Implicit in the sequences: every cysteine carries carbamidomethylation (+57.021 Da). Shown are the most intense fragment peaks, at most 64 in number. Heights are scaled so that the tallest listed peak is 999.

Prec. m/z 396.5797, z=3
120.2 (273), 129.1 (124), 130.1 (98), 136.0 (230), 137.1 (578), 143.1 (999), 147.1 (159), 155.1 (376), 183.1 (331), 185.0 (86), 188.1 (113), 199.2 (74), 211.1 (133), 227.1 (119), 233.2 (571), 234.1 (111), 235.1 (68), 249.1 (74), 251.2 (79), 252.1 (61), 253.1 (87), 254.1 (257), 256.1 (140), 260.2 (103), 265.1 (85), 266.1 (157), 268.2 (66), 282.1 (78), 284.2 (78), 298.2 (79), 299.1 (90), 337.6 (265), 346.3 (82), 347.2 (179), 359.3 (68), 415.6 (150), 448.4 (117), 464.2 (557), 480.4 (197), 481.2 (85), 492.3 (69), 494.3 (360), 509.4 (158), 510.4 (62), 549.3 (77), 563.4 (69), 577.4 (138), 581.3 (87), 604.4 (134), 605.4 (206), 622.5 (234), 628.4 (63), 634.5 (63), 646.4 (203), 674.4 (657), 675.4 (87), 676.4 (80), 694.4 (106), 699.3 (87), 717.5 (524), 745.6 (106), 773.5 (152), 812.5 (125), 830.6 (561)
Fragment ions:
| m/z | ion |
|---|---|
| 155.1 | y1 |
| 254.1 | y2 |
| 480.4 | y4 |
| 646.4 | y5 |
| 717.5 | y6 |
| 359.3 | y6^2 |
| 830.6 | y7 |
| 464.2 | y8^2 |
| 137.1 | y1-H2O |
| 628.4 | y5-H2O |
| 233.2 | a2 |
Sequences that fit:
- FIPLAR(+10.01)PEVK(+8.01) - 99%
Mods: a heavy SILAC label on R6 and a heavy SILAC label on K10
Formula: C44[13C]12H92N8[15N]6O13
Share of listed intensity explained: 33%
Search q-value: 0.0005
Protein match: Deoxynucleoside triphosphate triphosphohydrolase SAMHD1 (SAMHD1, Q9Y3Z3)
Organism: Homo sapiens
Stretches of unproven order: F1-I2, P7-E8

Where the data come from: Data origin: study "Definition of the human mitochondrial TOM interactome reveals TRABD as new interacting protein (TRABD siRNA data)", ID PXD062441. Sample organism: Homo sapiens. The study maps the human mitochondrial TOM complex interactome and identifies TRABD as a new interactor. In this dataset, HEK293 cells were treated with TRABD siRNA or non-targeting siRNA, SILAC labelled, and lysates were mixed to measure the effect of TRABD knockdown on the cellular proteome, in four biological replicates with a label switch. The sample: strain: HEK293 Flp-In T-REx; material: whole cell lysate; medium: SILAC DMEM high glucose with 10% dialyzed FBS; time: 72 h after siRNA transfection; silac mix: TRABD siRNA versus non-targeting siRNA. The protease here was trypsin. MS2 spectra: HCD, acquired on Orbitrap Ascend. The fragment scans are low resolution (about ±0.5 m/z).